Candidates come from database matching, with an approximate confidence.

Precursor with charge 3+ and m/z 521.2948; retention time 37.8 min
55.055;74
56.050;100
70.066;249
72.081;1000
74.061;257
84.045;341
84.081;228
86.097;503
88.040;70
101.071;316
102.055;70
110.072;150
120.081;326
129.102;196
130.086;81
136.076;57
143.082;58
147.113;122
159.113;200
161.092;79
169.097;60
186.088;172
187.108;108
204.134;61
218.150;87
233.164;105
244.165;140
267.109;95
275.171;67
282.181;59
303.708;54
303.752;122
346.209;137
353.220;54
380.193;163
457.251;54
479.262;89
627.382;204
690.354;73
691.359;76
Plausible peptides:
* EHLVQTVQPAIAAGK	high, 99%
PTMs: none | Chemical formula: C69H116N20O21 | Error: +0.1 ppm | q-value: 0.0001 | Protein: Thymidylate kinase (tmk, A0A3F3HCI9) | Residues: 78-92 | Organism: Fructobacillus tropaeoli | Observed mass: 1560.863 Da | Order not shown by the fragments: E1-H2, Q5-Q8, P9-I11
Identified fragments: 147.113 (y(1)); 74.061 (y(1)++); 204.134 (y(2)); 275.171 (y(3)); 346.209 (y(4)); 627.382 (y(7)); 267.109 (b(2)); 380.193 (b(3)); 479.262 (b(4)); 129.102 (y(1)-H2O); 130.086 (y(1)-NH3); 187.108 (y(2)-NH3); 690.354 (b(6)-H2O); 102.055 (a(1)); 143.082 (internal-AA); 169.097 (internal-PA); 282.181 (internal-PAI); 353.220 (internal-PAIA); 70.066 (immonium P); 72.081 (immonium V); 84.045 (immonium E-H2O); 84.081 (immonium K-NH3); 86.097 (immonium L/I); 101.071 (immonium Q); 110.072 (immonium H)

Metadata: Sample source (organism): Fructobacillus tropaeoli. The protease used was trypsin. Run on Q Exactive HF, fragmented with HCD.